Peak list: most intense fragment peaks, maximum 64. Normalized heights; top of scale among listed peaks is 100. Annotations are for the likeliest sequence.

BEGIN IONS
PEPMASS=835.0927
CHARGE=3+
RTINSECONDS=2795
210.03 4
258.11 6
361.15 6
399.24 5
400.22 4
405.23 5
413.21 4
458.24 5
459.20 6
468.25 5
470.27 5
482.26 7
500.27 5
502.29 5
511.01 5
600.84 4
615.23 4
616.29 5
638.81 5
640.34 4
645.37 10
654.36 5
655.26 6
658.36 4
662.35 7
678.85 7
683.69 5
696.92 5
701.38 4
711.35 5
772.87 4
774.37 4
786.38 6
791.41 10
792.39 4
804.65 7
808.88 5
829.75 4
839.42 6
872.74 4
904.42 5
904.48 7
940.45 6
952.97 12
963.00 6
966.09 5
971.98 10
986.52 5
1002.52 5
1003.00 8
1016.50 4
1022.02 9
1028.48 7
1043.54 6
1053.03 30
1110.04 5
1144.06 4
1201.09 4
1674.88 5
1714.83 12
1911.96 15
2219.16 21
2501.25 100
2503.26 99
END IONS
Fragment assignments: b5-H2O (482.26) | b5 (500.27) | y11++ (638.81) | y6 (662.35) | b13++ (678.85) | y7-NH3 (774.37) | y7 (791.41) | y8 (904.48) | y17++ (952.97) | y18++ (1002.52) | y9-NH3 (1016.50) | y19++ (1053.03) | precursor (2503.26)
Best hit: EGVITVNDGKTLENELEVVEGMK
Match confidence: good
Competing matches: none found
Molecular formula: C106H179N27O40S
Backbone bonds with an ion: 8 of 22
Species: Chlamydomonas reinhardtii
Measured neutral mass: 2502.256 Da
Order not shown by the fragments: E1-I4, N7-L12, N14-E15, V18-K23

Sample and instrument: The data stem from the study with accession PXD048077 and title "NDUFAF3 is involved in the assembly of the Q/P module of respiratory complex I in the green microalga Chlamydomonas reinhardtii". Sample source (organism): Chlamydomonas reinhardtii. Sample conditions: material: purified mitochondria; extract: immunoprecipitation eluate. The digest was prepared with trypsin. Instrument: Q Exactive.